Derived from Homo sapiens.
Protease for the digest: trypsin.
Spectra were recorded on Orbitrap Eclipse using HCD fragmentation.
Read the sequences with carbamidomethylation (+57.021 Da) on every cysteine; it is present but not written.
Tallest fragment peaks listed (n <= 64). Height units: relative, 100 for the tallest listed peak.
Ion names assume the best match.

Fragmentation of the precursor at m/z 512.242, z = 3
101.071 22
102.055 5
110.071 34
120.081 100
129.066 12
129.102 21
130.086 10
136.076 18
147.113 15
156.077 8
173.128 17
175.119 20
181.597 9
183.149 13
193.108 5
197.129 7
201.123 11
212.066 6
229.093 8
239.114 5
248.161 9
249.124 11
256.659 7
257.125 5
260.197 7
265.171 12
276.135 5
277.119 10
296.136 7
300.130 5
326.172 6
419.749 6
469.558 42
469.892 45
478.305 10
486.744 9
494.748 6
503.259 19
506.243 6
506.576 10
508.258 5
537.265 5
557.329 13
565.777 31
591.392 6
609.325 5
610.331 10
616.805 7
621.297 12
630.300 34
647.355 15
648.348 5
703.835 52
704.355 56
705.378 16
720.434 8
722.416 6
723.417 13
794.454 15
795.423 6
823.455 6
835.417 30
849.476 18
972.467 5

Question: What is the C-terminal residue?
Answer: Arginine (R)

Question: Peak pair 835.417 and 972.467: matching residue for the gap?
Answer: Gap of 137.050 observed, consistent with residue mass 137.059 for histidine (H).

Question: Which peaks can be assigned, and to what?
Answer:
- 101.071: a2
- 102.055: imm. E
- 110.071: imm. H
- 120.081: imm. F
- 129.066: b2
- 175.119: y1
- 239.114: TH internal
- 249.124: FE-CO internal
- 276.135: b3
- 277.119: FE internal
- 296.136: GTH internal
- 469.558: y12+++
- 469.892: y12+++ isotope
- 486.744: y8++
- 506.243: p-H2O+++
- 506.576: p-NH3+++
- 537.265: y9++
- 565.777: y10++
- 621.297: y11-H2O++
- 630.300: y11++
- 647.355: y5
- 703.835: y12++
- 835.417: y7
- 972.467: y8

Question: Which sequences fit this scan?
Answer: GAFEGTHMGPFVER [confident]